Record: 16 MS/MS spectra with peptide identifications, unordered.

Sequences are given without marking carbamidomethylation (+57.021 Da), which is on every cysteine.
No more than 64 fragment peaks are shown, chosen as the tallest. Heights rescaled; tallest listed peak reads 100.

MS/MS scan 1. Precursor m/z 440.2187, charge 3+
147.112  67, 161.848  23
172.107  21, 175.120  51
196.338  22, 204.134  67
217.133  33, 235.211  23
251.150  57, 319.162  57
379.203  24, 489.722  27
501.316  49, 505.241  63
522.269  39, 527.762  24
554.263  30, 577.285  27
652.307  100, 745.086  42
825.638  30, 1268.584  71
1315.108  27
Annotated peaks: [(147.112, "y1"), (204.134, "y2"), (319.162, "y3"), (505.241, "y4"), (652.307, "y5"), (251.150, "b2")]
Putative IDs:
#1 IHESSIFWDGK	confident, 99%

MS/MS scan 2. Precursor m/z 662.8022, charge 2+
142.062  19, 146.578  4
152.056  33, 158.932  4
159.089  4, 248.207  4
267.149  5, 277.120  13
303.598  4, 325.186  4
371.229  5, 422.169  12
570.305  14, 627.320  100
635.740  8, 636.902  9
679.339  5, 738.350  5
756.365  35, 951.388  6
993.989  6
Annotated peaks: [(570.305, "y6"), (627.320, "y7"), (756.365, "y8"), (422.169, "b3"), (738.350, "y8-18"), (277.120, "FE internal")]
Putative IDs:
#1 (-17.03)-QYFFEGPSGGPR	fairly confident, 90%

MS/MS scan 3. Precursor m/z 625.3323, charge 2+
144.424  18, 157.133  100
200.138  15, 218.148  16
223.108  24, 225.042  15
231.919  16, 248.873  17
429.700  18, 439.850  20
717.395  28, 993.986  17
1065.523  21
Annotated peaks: [(218.148, "y2"), (717.395, "y6"), (1065.523, "y9"), (200.138, "y2-18"), (157.133, "a2")]
Putative IDs:
#1 AIGQYWAELAK	fairly confident, 90%

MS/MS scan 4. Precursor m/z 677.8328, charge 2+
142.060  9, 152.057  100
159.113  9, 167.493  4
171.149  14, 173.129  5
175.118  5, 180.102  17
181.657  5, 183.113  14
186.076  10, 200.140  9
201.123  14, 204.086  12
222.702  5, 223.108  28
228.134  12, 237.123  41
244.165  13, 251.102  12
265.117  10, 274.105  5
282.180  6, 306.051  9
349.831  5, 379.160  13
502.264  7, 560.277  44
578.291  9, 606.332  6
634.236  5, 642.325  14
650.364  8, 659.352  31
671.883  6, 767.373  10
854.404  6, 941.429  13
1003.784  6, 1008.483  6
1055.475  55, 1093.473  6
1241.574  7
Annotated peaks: [(175.118, "y1"), (767.373, "y6"), (854.404, "y7"), (941.429, "y8"), (1055.475, "y9"), (1241.574, "y11"), (201.123, "b2"), (183.113, "b2-18"), (282.180, "b3-18"), (173.129, "a2")]
Putative IDs:
#1 ISVNSSTETFNR	confident, 99%

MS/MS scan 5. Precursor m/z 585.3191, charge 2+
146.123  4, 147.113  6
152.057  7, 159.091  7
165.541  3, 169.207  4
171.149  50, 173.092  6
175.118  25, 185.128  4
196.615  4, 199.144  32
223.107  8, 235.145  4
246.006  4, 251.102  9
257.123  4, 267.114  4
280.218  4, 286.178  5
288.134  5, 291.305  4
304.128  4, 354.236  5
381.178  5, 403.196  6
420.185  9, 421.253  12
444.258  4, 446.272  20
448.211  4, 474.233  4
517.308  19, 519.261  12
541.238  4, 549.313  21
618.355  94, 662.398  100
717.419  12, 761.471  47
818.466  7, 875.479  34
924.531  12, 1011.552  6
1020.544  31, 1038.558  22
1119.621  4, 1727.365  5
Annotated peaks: [(175.118, "y1"), (421.253, "y3"), (549.313, "y4"), (662.398, "y5"), (761.471, "y6"), (924.531, "y7"), (1011.552, "y8")]
Putative IDs:
#1 ASSYVLQFVR	confident, 99%

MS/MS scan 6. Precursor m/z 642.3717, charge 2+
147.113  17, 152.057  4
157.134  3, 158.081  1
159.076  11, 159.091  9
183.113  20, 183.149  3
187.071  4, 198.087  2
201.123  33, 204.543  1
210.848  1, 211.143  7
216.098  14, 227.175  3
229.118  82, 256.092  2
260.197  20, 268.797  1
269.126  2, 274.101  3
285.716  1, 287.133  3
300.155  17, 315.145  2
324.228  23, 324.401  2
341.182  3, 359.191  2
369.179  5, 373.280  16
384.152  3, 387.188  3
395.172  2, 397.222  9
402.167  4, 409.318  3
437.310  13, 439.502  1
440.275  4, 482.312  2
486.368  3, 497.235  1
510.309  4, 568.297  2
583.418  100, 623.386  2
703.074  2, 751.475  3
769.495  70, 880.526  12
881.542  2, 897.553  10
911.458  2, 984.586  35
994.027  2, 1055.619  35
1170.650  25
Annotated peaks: [(147.113, "y1"), (260.197, "y2"), (373.280, "y3"), (486.368, "y4"), (583.418, "y5"), (769.495, "y6"), (897.553, "y7"), (984.586, "y8"), (1055.619, "y9"), (1170.650, "y10"), (229.118, "b2"), (300.155, "b3"), (387.188, "b4"), (911.458, "b8"), (880.526, "y7-17"), (369.179, "b4-18"), (497.235, "b5-18"), (201.123, "a2"), (359.191, "a4"), (159.076, "AS internal"), (183.149, "PL-28 internal"), (187.071, "DA internal"), (198.087, "SQ-18 internal"), (211.143, "PL internal"), (216.098, "SQ internal"), (227.175, "LL internal"), (256.092, "DAS-18 internal"), (269.126, "ASQ-18 internal"), (274.101, "DAS internal"), (287.133, "ASQ internal"), (315.145, "QW internal"), (324.228, "PLL internal"), (397.222, "WPL internal"), (437.310, "PLLL internal"), (510.309, "WPLL internal"), (159.091, "immonium W")]
Putative IDs:
#1 LDASQWPLLLK	confident, 99%

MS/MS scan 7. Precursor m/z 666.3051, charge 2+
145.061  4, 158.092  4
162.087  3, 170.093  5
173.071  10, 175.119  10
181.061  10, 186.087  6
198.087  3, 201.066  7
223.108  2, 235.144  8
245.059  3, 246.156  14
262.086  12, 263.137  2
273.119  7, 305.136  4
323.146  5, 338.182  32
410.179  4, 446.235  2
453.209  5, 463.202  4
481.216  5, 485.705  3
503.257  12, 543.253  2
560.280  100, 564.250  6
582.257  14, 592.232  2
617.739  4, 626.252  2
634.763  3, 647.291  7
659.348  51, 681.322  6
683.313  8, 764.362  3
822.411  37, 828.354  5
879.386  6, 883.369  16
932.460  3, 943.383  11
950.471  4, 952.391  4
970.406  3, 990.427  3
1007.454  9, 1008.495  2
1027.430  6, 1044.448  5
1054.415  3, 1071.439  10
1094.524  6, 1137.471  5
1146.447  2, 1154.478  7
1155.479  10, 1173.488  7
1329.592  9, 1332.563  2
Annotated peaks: [(175.119, "y1"), (338.182, "y2"), (453.209, "y3"), (582.257, "y4"), (158.092, "y1-17")]
Putative IDs:
#1 (-17.03)-QMHEKIEDYR	fairly confident, 90%

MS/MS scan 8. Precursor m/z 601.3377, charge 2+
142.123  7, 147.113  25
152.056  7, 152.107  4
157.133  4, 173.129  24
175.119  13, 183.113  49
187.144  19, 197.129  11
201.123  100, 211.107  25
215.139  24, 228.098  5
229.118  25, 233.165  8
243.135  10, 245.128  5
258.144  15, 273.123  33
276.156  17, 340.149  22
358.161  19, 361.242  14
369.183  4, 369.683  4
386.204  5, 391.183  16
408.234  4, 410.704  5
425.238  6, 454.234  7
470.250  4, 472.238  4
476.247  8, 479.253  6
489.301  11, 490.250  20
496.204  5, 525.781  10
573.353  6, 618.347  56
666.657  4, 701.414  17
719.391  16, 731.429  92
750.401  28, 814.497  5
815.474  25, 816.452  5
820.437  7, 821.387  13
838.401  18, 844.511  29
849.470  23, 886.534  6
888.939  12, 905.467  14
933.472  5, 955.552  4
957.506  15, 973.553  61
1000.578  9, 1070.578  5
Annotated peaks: [(147.113, "y1"), (361.242, "y3"), (489.301, "y4"), (618.347, "y5"), (731.429, "y6"), (844.511, "y7"), (973.553, "y8"), (229.118, "b2"), (358.161, "b3"), (955.552, "y8-18"), (211.107, "b2-18"), (340.149, "b3-18"), (201.123, "a2"), (187.144, "TI-28 internal"), (197.129, "TI-18 internal"), (215.139, "TI internal"), (243.135, "EI internal"), (472.238, "IEQT internal")]
Putative IDs:
#1 EVEIIEQTIK	confident, 99%

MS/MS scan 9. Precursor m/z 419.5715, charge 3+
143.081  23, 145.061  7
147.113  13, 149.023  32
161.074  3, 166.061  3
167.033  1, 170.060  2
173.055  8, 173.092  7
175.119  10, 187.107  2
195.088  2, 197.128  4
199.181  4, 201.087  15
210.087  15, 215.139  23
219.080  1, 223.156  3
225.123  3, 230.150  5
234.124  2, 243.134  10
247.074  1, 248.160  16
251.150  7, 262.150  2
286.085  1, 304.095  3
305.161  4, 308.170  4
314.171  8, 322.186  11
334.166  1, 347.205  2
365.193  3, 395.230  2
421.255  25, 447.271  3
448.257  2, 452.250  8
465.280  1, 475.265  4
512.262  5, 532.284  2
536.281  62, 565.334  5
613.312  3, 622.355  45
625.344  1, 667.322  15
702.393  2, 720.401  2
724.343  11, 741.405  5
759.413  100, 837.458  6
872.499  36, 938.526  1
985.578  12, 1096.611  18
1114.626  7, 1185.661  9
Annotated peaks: [(147.113, "y1"), (248.160, "y2"), (395.230, "y3"), (452.250, "y4"), (565.334, "y5"), (622.355, "y6"), (759.413, "y7"), (872.499, "y8"), (985.578, "y9"), (1114.626, "y10"), (1185.661, "y11"), (143.081, "b2"), (230.150, "y2-18"), (741.405, "y7-18"), (1096.611, "y10-18"), (173.092, "AE-28 internal"), (195.088, "HG internal"), (201.087, "AE internal"), (215.139, "EI-28 internal"), (223.156, "LH-28 internal"), (225.123, "EI-18 internal"), (243.134, "EI internal"), (251.150, "LH internal"), (308.170, "LHG internal"), (314.171, "AEI internal"), (365.193, "HGLG internal"), (421.255, "ILHG internal")]
Putative IDs:
#1 AAEILHGLGFTK	confident, 99%

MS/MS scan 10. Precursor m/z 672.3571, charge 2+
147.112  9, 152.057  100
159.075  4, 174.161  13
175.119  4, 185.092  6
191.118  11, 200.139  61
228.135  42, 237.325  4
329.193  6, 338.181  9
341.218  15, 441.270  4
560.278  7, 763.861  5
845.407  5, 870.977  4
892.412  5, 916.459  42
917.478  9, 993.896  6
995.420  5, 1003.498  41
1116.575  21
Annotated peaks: [(175.119, "y1"), (329.193, "y3"), (916.459, "y8"), (1003.498, "y9"), (1116.575, "y10"), (228.135, "b2"), (341.218, "b3"), (200.139, "a2"), (185.092, "SP internal")]
Putative IDs:
#1 NLLSPSQQFPGR	fairly confident, 90%

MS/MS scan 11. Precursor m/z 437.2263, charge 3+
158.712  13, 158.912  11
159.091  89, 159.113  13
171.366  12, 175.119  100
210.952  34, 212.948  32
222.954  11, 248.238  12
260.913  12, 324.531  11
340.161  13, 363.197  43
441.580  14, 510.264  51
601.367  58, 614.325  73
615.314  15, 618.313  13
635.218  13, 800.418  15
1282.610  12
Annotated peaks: [(175.119, "y1"), (363.197, "y3"), (510.264, "y4"), (614.325, "b6"), (340.161, "y5-17^2"), (159.091, "immonium W")]
Putative IDs:
#1 RLATGDWFTSR	fairly confident, 90%

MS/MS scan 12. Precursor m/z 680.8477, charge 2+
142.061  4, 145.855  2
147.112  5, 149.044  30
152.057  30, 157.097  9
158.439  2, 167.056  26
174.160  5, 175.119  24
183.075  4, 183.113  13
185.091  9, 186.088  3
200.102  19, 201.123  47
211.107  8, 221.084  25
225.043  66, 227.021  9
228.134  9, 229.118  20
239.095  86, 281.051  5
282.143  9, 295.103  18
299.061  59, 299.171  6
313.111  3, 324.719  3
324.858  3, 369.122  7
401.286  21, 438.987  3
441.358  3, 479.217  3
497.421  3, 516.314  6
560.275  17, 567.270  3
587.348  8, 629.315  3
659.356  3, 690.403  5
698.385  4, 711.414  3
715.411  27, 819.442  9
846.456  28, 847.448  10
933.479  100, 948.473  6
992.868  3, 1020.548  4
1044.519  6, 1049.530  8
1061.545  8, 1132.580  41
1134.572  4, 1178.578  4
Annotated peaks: [(175.119, "y1"), (401.286, "y3"), (516.314, "y4"), (587.348, "y5"), (715.411, "y6"), (846.456, "y7"), (933.479, "y8"), (1061.545, "y9"), (1132.580, "y10"), (229.118, "b2"), (698.385, "y6-17"), (1044.519, "y9-17"), (211.107, "b2-18"), (282.143, "b3-18"), (201.123, "a2"), (299.171, "VAQ internal")]
Putative IDs:
#1 EVAQSMQADLLR	confident, 99%

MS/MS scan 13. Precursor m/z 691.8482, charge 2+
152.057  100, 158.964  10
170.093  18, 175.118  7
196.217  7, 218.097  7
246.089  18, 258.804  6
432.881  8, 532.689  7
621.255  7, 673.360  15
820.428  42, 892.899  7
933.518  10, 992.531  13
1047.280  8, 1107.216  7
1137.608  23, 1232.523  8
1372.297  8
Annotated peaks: [(175.118, "y1"), (673.360, "y6"), (820.428, "y7"), (933.518, "y8"), (1137.608, "y10"), (246.089, "b2"), (218.097, "a2")]
Putative IDs:
#1 NMGFLFGNDVLR	fairly confident, 90%

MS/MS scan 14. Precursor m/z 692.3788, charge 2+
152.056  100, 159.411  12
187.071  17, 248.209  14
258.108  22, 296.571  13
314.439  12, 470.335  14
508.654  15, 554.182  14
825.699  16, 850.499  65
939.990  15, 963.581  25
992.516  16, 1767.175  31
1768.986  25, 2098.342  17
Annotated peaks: [(850.499, "y7"), (963.581, "y8"), (187.071, "b2"), (258.108, "b3")]
Putative IDs:
#1 ADAYISLINYLK	fairly confident, 90%

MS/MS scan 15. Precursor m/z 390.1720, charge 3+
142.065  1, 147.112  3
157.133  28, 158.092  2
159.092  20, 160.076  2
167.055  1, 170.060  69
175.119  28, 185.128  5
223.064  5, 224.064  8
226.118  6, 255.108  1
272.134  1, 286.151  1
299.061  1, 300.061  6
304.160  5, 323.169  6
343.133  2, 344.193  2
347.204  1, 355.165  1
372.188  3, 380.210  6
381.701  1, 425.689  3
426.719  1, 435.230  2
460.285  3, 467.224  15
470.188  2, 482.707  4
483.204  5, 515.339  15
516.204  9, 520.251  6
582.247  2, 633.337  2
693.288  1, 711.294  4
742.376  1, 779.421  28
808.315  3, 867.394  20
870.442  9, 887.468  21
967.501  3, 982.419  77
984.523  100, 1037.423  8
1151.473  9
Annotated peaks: [(175.119, "y1"), (304.160, "y2"), (467.224, "y3"), (582.247, "y4"), (711.294, "y5"), (867.394, "y6"), (982.419, "y7"), (158.092, "y1-17"), (286.151, "y2-18"), (693.288, "y5-18"), (425.689, "y6-17^2"), (482.707, "y7-18^2"), (483.204, "y7-17^2"), (343.133, "b5-17^2"), (516.204, "DRED internal"), (159.092, "immonium W")]
Putative IDs:
#1 WDREDYER	confident, 99%

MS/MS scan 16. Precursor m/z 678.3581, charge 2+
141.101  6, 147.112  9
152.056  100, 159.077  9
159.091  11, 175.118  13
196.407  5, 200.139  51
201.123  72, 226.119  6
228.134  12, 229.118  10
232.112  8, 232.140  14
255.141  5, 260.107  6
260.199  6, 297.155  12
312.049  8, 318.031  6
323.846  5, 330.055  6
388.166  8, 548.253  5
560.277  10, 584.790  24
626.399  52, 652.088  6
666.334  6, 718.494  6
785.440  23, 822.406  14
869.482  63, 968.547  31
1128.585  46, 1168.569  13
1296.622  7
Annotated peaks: [(175.118, "y1"), (626.399, "y6"), (869.482, "y8"), (968.547, "y9"), (1128.585, "y10"), (228.134, "b2"), (388.166, "b3"), (200.139, "a2")]
Putative IDs:
#1 NLCVNEPVAALR	fairly confident, 90%

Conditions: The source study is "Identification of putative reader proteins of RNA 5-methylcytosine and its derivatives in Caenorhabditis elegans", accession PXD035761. Species sampled: Caenorhabditis elegans. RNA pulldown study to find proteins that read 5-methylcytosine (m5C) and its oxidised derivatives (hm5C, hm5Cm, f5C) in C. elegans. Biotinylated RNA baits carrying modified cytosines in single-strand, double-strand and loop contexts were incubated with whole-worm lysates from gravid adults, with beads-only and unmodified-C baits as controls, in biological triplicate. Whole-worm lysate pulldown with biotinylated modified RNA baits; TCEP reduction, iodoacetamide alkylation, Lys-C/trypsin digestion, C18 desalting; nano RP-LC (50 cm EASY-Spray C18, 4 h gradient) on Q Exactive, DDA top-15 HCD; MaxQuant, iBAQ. Proteins were proteolysed with trypsin. Acquisition instrument: Q Exactive. The peak lists were processed by MaxQuant, which moves fragments of known charge to their 1+ m/z.